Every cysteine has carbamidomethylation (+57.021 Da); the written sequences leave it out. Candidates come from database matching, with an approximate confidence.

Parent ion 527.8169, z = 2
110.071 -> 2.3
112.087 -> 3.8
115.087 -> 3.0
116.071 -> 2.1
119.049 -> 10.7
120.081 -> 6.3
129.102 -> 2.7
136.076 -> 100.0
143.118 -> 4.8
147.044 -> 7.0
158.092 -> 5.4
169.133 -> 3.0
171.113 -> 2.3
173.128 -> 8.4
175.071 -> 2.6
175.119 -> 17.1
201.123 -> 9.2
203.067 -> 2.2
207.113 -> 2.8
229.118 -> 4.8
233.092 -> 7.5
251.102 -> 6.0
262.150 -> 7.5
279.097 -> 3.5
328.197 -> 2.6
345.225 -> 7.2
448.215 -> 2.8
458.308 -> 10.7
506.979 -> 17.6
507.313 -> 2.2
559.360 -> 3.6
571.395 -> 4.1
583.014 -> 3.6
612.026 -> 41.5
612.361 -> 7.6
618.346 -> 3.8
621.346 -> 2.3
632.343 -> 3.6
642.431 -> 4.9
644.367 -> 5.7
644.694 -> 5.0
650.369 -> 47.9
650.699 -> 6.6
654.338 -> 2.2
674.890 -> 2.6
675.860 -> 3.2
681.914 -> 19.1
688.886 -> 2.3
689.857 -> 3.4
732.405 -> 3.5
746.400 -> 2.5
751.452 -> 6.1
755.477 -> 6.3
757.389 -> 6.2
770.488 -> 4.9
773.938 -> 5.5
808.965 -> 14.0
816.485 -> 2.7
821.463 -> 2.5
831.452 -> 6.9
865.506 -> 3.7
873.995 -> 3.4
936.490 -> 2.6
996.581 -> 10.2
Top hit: DLAPVTLIGR (highly likely)
Chemical formula: C47H83N13O14
Calculated mass: 1053.6182 Da
Mass error: +0.9 ppm
Bonds covered: 6 of 9
From protein: Extra-cytoplasmic solute receptor protein (bug, Q1LDI3)
Position in protein: 121-130
Taxon: Cupriavidus metallidurans
Neutral mass: 1053.619 Da
Order taken from the database: D1-L2, P4-V5, I8-G9
What each peak is:
| m/z | ion |
|---|---|
| 112.087 | imm R-NH3 |
| 158.092 | y1-NH3 |
| 175.119 | y1 |
| 201.123 | a2 |
| 229.118 | b2 |
| 328.197 | y3-NH3 |
| 345.225 | y3 |
| 458.308 | y4 |
| 559.360 | y5 |
| 755.477 | y7 |
Likely interfering peptide: YDSLDRPLRPEQAILGLR (4+), giving b2 279.097, y5 571.395, y6 642.431, y7 770.488, y9 996.581

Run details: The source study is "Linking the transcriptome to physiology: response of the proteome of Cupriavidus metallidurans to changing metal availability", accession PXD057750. Origin (species): Cupriavidus metallidurans CH34. Recorded for this sample: medium: Tris-buffered mineral salt medium with sodium gluconate. Cleaved with trypsin. The measurements used Orbitrap Exploris 480 as the mass spectrometer and HCD for fragmentation.